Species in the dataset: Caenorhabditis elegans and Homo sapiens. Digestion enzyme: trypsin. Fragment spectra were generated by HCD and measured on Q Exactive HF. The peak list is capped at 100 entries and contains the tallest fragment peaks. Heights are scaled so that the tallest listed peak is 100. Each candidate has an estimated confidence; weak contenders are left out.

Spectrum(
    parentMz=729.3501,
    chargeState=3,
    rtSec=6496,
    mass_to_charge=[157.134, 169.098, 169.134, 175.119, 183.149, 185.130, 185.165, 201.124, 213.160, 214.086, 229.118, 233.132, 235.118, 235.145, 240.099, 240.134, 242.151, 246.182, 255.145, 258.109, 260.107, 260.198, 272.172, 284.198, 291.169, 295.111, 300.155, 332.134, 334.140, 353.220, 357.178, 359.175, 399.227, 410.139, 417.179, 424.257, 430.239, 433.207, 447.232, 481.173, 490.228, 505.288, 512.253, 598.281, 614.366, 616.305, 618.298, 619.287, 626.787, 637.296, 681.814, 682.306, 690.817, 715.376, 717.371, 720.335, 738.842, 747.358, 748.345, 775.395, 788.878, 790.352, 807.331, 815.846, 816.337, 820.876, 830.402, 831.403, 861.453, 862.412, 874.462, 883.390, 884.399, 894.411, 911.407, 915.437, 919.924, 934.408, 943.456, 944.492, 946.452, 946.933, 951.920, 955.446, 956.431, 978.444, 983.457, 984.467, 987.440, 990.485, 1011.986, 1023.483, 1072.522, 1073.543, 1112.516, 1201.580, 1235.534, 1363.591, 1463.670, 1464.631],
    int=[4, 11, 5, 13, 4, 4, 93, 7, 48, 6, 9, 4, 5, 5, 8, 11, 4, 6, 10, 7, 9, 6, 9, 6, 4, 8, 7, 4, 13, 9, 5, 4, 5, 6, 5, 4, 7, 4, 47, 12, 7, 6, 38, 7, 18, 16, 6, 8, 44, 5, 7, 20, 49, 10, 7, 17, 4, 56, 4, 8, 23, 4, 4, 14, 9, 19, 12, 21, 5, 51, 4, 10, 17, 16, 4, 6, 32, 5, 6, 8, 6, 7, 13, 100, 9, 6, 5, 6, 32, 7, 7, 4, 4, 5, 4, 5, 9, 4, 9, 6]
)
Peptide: VIADFM(ox)IQGGDFTRGDGTGGR - 0.99
Elemental formula: C92H144N28O32S
Monoisotopic mass: 2185.0222 Da
Explained intensity: 62%
From protein: Peptidyl-prolyl cis-trans isomerase 5 (cyn-5, P52013)
Observed mass: 2185.028 Da
Peak annotations: y1 (175.12); y5 (447.23); y10++ (512.25); y12++ (598.28); y13++ (626.79); y14++ (690.82); y15++ (747.36); y16++ (820.88); y17++ (894.41); y18++ (951.92); y19++ (987.44); b2 (213.16); b3 (284.20); b4 (399.23); y13-NH3 (1235.53); y14-NH3 (1363.59); y14-H2O++ (681.81); y14-NH3++ (682.31); y15-NH3++ (738.84); y16-CH4SO++ (788.88); y17-CH4SO++ (862.41); y18-CH4SO++ (919.92); y19-CH4SO++ (955.45); y19-H2O++ (978.44); a2 (185.17); internal-IA-CO (157.13); internal-IA (185.13); internal-IQ (242.15); internal-FM(ox) (295.11); internal-IAD (300.16); internal-ADF (334.14); internal-DFM(ox) (410.14); internal-ADFM(ox) (481.17)
Probable second peptide in the scan: HPDADALYVEQIDVGESAPR (3+, m/z 728.02): b2 (235.12); y2 (272.17); y4 (430.24); y6 (616.31); y7 (715.38); b7 (720.34); y8 (830.40); b8 (883.39)